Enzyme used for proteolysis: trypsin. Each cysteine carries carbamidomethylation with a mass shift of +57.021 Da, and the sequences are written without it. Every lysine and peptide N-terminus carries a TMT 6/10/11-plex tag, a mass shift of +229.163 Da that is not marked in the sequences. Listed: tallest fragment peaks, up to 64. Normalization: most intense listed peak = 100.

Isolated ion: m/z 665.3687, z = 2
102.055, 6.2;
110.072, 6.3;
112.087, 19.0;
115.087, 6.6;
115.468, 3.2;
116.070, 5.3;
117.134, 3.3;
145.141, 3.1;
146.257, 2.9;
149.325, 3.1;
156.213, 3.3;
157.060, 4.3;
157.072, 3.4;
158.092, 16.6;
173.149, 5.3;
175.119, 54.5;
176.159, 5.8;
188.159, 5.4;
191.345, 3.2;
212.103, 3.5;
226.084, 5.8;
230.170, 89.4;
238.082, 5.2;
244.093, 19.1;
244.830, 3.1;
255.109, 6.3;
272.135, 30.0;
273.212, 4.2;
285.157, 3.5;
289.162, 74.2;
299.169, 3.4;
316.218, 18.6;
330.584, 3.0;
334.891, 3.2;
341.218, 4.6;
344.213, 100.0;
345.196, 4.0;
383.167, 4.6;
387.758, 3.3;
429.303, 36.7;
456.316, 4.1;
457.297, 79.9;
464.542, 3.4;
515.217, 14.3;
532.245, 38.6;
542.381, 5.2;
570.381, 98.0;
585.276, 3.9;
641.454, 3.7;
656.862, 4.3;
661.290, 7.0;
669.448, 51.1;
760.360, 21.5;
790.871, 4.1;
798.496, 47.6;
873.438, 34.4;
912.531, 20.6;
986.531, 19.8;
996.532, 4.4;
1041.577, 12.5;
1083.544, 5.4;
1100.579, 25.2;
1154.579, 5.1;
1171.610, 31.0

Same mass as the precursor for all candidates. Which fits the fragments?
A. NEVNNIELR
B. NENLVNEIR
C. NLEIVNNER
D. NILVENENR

D, NILVENENR. b and y ions that find a matching peak: 3 for A, 3 for B, 8 for C and 14 for D.

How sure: high, 99%
Peak identities: 175.119 = y1+, 289.162 = y2+, 532.245 = y4+, 661.290 = y5+, 760.360 = y6+, 873.438 = y7+, 986.531 = y8+, 344.213 = b1+, 457.297 = b2+, 570.381 = b3+, 669.448 = b4+, 798.496 = b5+, 912.531 = b6+, 1041.577 = b7+, 158.092 = y1-NH3+, 272.135 = y2-NH3+, 515.217 = y4-NH3+, 316.218 = a1+, 429.303 = a2+, 542.381 = a3+, 641.454 = a4+, 656.862 = prec-NH3++, 226.084 = int(EN-H2O), 244.093 = int(EN), 102.055 = imm. E, 112.087 = imm. R-NH3, 230.170 = tag ion